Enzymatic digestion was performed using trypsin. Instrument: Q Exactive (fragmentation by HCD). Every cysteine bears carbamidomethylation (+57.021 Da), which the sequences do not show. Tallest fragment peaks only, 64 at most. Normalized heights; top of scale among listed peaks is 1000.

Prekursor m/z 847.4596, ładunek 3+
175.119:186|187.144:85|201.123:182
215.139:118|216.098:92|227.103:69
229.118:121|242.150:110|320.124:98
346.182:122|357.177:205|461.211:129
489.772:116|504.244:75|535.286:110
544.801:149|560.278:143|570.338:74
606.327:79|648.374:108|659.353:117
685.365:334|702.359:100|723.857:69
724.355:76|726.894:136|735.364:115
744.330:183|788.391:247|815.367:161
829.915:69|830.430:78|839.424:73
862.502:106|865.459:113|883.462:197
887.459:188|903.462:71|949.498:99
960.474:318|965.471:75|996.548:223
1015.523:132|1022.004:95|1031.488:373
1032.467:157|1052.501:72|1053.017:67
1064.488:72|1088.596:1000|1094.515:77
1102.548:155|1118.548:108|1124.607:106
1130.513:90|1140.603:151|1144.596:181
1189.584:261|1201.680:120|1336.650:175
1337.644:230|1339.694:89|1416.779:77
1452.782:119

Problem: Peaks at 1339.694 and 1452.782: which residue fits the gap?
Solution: For a gap of 113.088, the match is leucine or isoleucine (L/I), with residue mass 113.084.

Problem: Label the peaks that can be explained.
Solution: 175.119 (y1); 489.772 (b10-H2O++); 535.286 (y5); 544.801 (y10++); 570.338 (b6); 606.327 (b12++); 648.374 (y6); 685.365 (b7); 726.894 (b14++); 862.502 (y8); 865.459 (b9-H2O); 883.462 (b9); 996.548 (b10); 1088.596 (y10); 1124.607 (b11); 1201.680 (y11); 1339.694 (b13); 1416.779 (y13); 1452.782 (b14)

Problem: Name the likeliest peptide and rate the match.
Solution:
1. RASIAADPTLQSQLPETLLTSTAR	near certain, 99%
Probable co-eluting peptide: DLQFSSQVEVVDGNR [z=2] - 229.118 (b2); 346.182 (y3); 357.177 (b3); 461.211 (y4); 504.244 (b4); 560.278 (y5); 788.391 (y7); 887.459 (y8); 1015.523 (y9); 1102.548 (y10); 1189.584 (y11); 1336.650 (y12)